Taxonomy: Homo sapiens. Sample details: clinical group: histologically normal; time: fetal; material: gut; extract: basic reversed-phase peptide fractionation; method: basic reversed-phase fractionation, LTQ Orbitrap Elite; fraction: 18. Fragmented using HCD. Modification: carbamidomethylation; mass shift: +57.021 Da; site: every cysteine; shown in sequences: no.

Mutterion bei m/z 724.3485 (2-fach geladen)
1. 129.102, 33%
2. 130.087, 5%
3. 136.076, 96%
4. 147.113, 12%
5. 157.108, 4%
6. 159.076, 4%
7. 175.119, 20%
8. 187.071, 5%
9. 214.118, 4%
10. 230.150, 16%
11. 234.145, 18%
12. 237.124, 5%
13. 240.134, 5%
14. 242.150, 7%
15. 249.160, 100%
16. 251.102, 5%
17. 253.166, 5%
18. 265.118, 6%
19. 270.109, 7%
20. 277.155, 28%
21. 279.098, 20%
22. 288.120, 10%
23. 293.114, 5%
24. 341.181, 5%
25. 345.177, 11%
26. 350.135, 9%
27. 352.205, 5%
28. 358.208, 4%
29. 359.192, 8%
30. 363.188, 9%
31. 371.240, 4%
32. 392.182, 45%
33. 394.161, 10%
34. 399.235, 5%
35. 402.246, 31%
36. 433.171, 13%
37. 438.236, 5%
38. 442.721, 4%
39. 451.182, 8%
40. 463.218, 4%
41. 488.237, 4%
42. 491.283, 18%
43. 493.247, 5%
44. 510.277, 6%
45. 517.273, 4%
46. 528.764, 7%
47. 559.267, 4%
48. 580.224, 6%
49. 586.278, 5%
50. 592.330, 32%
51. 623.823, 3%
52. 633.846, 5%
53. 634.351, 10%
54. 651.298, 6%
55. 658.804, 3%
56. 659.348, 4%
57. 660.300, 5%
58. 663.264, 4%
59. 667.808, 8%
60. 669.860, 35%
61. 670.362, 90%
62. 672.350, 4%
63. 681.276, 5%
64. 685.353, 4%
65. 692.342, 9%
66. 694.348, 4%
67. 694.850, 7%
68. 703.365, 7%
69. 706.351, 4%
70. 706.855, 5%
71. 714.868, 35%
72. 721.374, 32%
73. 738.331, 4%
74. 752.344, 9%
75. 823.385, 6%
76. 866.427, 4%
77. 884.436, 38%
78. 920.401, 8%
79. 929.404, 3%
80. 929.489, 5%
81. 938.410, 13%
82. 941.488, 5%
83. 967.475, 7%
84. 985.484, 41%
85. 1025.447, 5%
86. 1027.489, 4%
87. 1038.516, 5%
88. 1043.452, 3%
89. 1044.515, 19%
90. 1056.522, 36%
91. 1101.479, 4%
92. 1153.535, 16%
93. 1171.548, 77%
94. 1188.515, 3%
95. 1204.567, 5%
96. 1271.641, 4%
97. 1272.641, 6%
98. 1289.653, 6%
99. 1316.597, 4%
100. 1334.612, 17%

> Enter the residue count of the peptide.
12 residues.

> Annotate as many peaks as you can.
y1-H2O 129.102; y1-NH3 130.087; imm Y 136.076; y1 147.113; int(DA-CO) 159.076; int(DA) 187.071; int(TK) 230.150; y2 234.145; int(TY-CO) 237.124; a2 249.160; int(YD-CO) 251.102; int(TY) 265.118; int(DAT-H2O) 270.109; b2 277.155; int(YD) 279.098; int(DAT) 288.120; int(YE) 293.114; int(ETK-H2O) 341.181; y3-H2O 345.177; int(YDA) 350.135; int(ETK) 359.192; y3 363.188; b3 392.182; int(TYE) 394.161; y7 2+ 442.721; int(YDAT) 451.182; b4 463.218; int(ETKE) 488.237; y4 491.283; y8 2+ 493.247; y9 2+ 528.764; y10 2+ 586.278; y5 592.330; b11 2+ 651.298; y11-H2O 2+ 658.804; y11 2+ 667.808; y6-H2O 703.365; y6 721.374; y7-H2O 866.427; y7 884.436; y8-H2O 967.475; y8 985.484; y9-H2O 1038.516; y9 1056.522; y10-H2O 1153.535; y10 1171.548; y11-H2O 1316.597; y11 1334.612

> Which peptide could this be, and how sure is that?
LYDATYETKESK
Probability: 99%

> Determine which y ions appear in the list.
y1, y2, y3, y4, y5, y6, y7, y8, y9, y10 and y11.